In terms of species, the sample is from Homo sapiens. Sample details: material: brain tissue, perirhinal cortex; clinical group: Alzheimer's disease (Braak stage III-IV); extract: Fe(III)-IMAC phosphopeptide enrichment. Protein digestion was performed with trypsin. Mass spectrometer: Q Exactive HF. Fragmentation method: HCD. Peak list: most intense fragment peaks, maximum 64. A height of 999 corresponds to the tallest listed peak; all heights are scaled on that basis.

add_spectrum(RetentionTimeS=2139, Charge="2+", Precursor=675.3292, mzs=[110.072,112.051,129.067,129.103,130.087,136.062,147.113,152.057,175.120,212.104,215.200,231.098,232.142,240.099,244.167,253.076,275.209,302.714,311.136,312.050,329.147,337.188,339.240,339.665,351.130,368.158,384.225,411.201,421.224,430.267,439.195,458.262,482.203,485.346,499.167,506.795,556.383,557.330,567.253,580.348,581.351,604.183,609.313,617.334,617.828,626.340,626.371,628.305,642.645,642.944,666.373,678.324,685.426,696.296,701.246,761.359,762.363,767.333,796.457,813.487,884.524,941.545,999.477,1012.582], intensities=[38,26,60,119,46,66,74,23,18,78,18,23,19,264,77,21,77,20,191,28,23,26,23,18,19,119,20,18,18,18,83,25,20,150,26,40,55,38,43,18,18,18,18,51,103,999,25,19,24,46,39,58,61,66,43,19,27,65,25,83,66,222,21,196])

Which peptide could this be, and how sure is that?
(+42.01)-S(+79.97)QAGAQEAPIKK
Certainty: 0.99

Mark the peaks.
626.340: p-H3PO4++; 240.099: b2-H3PO4; 941.545: y9; 1012.582: y10; 311.136: b3-H3PO4; 485.346: y4; 368.158: b4-H3PO4; 129.103: y1-H2O; 813.487: y7; 439.195: b5-H3PO4; 275.209: y2; 147.113: y1; 884.524: y8; 696.296: b7-H3PO4; 767.333: b8-H3PO4; 685.426: y6; 129.067: internal AG; 556.383: y5; 130.087: y1-NH3; 567.253: b6-H3PO4; 506.795: y10++; 796.457: y7-NH3; 339.240: internal PIK; 329.147: internal AQE

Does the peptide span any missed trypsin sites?
The enzyme failed to cut after K11, giving a count of 1.

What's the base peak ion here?
Ion: p-H3PO4++. m/z: 626.340. Corresponds to the whole peptide after loss of phosphoric acid.

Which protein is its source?
Musculoskeletal embryonic nuclear protein 1 (MUSTN1, Q8IVN3), residues 2 to 13.

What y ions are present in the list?
y1, y2, y4, y5, y6, y7, y8, y9 and y10.